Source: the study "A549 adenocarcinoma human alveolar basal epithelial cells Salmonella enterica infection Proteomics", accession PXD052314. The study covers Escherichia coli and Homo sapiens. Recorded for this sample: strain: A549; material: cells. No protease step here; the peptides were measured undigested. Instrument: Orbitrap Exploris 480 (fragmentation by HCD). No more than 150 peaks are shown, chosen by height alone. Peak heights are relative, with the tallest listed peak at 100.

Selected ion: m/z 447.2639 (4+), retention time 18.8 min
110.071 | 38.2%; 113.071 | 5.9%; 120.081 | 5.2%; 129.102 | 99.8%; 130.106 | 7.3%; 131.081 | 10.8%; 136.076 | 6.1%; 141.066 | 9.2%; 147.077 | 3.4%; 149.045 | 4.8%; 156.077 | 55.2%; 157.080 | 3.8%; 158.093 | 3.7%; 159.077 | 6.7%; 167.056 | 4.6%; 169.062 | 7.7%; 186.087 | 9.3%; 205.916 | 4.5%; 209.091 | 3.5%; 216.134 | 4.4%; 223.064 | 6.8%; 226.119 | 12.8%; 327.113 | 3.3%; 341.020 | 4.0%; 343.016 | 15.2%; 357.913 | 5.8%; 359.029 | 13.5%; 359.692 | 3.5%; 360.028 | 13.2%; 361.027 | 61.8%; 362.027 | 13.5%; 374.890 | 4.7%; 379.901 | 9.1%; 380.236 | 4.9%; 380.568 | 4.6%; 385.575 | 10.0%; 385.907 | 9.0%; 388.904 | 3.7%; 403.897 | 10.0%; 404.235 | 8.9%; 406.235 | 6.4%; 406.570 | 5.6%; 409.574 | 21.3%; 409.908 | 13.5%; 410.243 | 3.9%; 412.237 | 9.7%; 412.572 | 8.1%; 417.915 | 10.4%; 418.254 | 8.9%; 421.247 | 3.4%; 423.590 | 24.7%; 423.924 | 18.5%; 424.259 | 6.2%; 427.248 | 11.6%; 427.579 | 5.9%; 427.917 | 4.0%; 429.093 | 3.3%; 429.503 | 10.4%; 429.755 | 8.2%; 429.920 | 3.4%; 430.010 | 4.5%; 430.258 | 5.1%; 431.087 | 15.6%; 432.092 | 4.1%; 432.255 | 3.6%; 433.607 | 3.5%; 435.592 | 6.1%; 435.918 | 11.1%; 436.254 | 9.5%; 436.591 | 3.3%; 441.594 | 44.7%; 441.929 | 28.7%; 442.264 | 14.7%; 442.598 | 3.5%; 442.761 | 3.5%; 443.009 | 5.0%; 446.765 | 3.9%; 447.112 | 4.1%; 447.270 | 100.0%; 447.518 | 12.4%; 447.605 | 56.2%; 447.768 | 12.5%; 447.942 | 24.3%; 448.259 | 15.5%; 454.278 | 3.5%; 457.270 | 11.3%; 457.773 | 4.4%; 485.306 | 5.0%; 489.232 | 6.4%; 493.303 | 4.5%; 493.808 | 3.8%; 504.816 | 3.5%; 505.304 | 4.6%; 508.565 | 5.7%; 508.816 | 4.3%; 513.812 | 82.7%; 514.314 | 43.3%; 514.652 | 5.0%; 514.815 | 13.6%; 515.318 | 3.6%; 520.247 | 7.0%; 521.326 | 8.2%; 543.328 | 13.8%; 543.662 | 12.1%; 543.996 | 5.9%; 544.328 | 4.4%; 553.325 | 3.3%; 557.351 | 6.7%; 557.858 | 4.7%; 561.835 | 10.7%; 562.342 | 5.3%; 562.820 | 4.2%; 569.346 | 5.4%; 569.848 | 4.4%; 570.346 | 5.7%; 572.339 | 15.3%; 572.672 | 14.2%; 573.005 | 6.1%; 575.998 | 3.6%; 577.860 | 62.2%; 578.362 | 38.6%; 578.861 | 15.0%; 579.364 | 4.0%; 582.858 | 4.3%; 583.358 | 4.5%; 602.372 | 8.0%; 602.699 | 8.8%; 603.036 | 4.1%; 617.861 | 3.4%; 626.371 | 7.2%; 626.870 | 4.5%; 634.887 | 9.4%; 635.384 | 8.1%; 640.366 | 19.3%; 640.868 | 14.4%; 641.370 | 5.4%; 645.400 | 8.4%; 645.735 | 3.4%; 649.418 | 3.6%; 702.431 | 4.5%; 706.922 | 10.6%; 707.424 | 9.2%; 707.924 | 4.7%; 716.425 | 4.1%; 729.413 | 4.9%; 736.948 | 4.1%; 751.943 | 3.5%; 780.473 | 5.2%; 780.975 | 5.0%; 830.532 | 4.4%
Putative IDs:
1) ASSKDAIKKKFQGIKH, probability 0.99
Molecular formula: C80H136N24O22; Matched intensity: 17%; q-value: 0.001; From protein: Destrin (DSTN, P60981); Protein positions: 118-133; Organism: Homo sapiens; Observed mass: 1785.026 Da; Residues the ladder does not order: S3-K4, A6-I7, F11-Q12, G13-I14
Assigned peaks: 110.071 -> Imm-H, 120.081 -> Imm-F, 131.081 -> a2, 141.066 -> b2-H2O, 156.077 -> y1, 157.080 -> y1 iso1, 159.077 -> b2, 429.503 -> y15⁴⁺, 429.755 -> y15⁴⁺ iso1, 430.010 -> y15⁴⁺ iso2, 430.258 -> y15⁴⁺ iso3, 443.009 -> parent-NH3⁴⁺, 454.278 -> y4, 489.232 -> b5, 493.303 -> y8²⁺, 493.808 -> y8²⁺ iso1, 543.328 -> y14³⁺, 543.662 -> y14³⁺ iso1, 543.996 -> y14³⁺ iso2, 544.328 -> y14³⁺ iso3, 557.351 -> y9²⁺, 572.339 -> y15³⁺, 572.672 -> y15³⁺ iso1, 573.005 -> y15³⁺ iso2, 649.418 -> y11²⁺, 706.922 -> y12²⁺, 707.424 -> y12²⁺ iso1, 707.924 -> y12²⁺ iso2, 729.413 -> y6, 751.943 -> b14²⁺